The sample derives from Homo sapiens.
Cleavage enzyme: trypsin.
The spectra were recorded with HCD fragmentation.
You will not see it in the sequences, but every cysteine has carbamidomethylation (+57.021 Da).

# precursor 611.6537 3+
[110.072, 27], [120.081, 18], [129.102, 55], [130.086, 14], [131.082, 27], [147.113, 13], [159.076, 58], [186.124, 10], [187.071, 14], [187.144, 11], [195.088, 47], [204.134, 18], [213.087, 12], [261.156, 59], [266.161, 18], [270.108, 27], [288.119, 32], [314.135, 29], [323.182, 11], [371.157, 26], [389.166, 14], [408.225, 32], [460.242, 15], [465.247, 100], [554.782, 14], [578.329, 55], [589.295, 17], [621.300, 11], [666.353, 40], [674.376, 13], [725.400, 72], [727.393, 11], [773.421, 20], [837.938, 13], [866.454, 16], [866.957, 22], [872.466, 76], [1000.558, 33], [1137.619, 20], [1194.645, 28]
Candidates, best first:
#1 TGETIHGHKFFIGFGGK [99%]
Calculated mass: 1831.9370 Da; Mass error: +1.3 ppm; Matched intensity: 92%; Bonds covered: 16 of 16; Species: Homo sapiens; Observed mass: 1831.939 Da; Order not fixed by the main ion series: none
Annotation:
147.113  y1
204.134  y2
261.156  y3
131.082  y3^2
408.225  y4
465.247  y5
578.329  y6
725.400  y7
872.466  y8
1000.558  y9
1137.619  y10
1194.645  y11
666.353  y12^2
773.421  y14^2
837.938  y15^2
866.454  y16^2
159.076  b2
288.119  b3
389.166  b4
554.782  b10^2
129.102  y1-H2O
130.086  y1-NH3
186.124  y2-H2O
270.108  b3-H2O
371.157  b4-H2O
621.300  b6-H2O
187.071  internal-GE
195.088  internal-HG
266.161  internal-HK
323.182  internal-GHK
460.242  internal-HGHK
110.072  immonium H
120.081  immonium F
866.957  y16^2 13C